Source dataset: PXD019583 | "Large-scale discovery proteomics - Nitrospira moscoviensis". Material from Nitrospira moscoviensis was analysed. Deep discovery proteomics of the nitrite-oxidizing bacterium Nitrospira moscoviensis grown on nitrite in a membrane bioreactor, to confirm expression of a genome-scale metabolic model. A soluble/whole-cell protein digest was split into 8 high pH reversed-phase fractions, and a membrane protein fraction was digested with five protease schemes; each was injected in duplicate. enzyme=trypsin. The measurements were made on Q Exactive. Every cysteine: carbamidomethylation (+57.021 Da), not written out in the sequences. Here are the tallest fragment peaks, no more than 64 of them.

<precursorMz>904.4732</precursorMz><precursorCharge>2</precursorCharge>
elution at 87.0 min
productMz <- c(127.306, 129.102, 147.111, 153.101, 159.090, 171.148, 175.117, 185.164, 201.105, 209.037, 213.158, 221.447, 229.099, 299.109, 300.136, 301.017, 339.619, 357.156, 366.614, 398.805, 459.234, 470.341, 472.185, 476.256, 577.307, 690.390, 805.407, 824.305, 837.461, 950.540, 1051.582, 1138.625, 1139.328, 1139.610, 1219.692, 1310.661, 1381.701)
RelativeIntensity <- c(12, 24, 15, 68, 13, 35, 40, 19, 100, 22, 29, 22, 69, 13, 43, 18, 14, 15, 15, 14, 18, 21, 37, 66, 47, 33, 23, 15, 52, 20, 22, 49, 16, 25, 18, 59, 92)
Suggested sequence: VVPMAGDSTLFITPGFR - 0.99
Modifications: none; Formula: C83H130N20O23S; Precursor error: -1.1 ppm; Species: Nitrospira moscoviensis
Interpreted peaks: [(175.117, "y1"), (476.256, "y4"), (577.307, "y5"), (690.390, "y6"), (837.461, "y7"), (950.540, "y8"), (1051.582, "y9"), (1138.625, "y10"), (1310.661, "y12"), (1381.701, "y13"), (805.407, "y15 2+"), (459.234, "y4-NH3"), (171.148, "a2"), (201.105, "internal PM-CO"), (229.099, "internal PM"), (300.136, "internal PMA"), (357.156, "internal PMAG"), (472.185, "internal PMAGD")]